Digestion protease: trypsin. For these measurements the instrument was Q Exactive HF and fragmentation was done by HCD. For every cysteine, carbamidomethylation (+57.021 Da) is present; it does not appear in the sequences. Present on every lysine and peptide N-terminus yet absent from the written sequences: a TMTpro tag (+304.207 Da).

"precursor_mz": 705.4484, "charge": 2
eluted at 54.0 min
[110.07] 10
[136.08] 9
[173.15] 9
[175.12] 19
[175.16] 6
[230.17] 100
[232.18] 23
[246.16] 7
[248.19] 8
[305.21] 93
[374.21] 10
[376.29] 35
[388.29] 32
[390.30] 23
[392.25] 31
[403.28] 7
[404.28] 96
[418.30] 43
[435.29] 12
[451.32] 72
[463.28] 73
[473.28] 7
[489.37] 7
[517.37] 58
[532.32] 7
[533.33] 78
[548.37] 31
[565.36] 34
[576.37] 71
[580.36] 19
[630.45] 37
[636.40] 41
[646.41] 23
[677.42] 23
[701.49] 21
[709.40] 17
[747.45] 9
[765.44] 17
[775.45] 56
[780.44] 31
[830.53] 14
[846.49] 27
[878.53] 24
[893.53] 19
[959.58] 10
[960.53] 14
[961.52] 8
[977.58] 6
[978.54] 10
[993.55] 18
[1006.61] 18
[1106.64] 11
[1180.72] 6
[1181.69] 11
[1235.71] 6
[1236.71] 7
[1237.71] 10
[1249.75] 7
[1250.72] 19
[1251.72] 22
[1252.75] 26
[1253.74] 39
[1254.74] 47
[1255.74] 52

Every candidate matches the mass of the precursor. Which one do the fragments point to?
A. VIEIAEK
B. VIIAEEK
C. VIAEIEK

The peptide is VIIAEEK (B). Series b and y, matched ions: 9 for A, 12 for B and 8 for C.

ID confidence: secure
Peaks accounted for:
| m/z | ion |
|---|---|
| 451.32 | y1 |
| 580.36 | y2 |
| 709.40 | y3 |
| 780.44 | y4 |
| 893.53 | y5 |
| 1006.61 | y6 |
| 404.28 | b1 |
| 517.37 | b2 |
| 630.45 | b3 |
| 701.49 | b4 |
| 830.53 | b5 |
| 959.58 | b6 |
| 376.29 | a1 |
| 489.37 | a2 |
| 305.21 | cleaved tag |
Likely also present: LDLEANK (2+, m/z 705.93): b2 533.33, y2 565.36, y3 636.40, b3 646.41, y4 765.44, b4 775.45, b5 846.49, y5 878.53, b6 960.53, y6 993.55